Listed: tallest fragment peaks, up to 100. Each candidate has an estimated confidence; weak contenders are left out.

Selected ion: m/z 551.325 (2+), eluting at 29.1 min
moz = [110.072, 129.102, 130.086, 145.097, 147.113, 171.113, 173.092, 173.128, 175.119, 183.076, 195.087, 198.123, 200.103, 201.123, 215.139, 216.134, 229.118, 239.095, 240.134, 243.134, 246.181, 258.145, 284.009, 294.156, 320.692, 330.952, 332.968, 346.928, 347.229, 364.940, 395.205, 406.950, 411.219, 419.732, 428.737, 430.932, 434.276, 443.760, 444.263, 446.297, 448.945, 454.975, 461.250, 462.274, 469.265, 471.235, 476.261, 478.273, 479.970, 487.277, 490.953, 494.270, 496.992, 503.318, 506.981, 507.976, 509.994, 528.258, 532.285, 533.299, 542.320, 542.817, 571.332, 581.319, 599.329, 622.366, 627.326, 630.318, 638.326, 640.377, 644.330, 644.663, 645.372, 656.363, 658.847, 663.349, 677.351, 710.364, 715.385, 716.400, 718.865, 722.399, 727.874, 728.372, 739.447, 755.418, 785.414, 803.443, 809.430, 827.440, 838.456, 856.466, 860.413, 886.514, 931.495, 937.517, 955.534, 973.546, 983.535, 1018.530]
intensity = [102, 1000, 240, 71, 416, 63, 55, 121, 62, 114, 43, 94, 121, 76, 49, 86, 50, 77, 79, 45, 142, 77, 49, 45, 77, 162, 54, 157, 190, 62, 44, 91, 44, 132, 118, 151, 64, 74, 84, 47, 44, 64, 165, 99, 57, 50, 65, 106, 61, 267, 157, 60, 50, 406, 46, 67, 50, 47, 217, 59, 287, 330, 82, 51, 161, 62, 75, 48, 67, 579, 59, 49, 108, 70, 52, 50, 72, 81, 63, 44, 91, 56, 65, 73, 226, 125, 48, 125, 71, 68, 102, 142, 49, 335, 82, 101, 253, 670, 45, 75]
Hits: {"KSFVHGVTVK": "99%"}
Formula: C51H84N14O13 | Explained intensity: 62% | Cleavages seen: 9 of 9 | Neutral mass: 1100.635 Da
Fragment ions: {"110.07": "Imm-H", "129.10": "y1-H2O+", "130.09": "y1-NH3+", "147.11": "y1+", "173.13": "internal VT-CO", "195.09": "internal HG", "198.12": "b2-H2O+", "201.12": "internal VT", "216.13": "b2+", "240.13": "internal GVT-H2O", "246.18": "y2+", "258.15": "internal GVT", "294.16": "internal VHG", "320.69": "y6++", "347.23": "y3+", "395.21": "internal HGVT", "419.73": "b8-H2O++", "428.74": "b8++", "434.28": "a4+", "443.76": "y8++", "444.26": "b4-H2O+", "446.30": "y4+", "462.27": "b4+", "469.27": "b9-H2O++", "471.24": "internal SFVH", "478.27": "b9++", "487.28": "y9++", "503.32": "y5+", "542.32": "prec-H2O++", "571.33": "a5+", "581.32": "b5-H2O+", "599.33": "b5+", "622.37": "y6-H2O+", "640.38": "y6+", "739.45": "y7+", "755.42": "b7+", "838.46": "b8-H2O+", "856.47": "b8+", "886.51": "y8+", "937.52": "b9-H2O+", "955.53": "b9+", "973.55": "y9+"}

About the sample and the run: The sample is from Homo sapiens. Proteins were cut into peptides with trypsin. Fragmentation technique: HCD.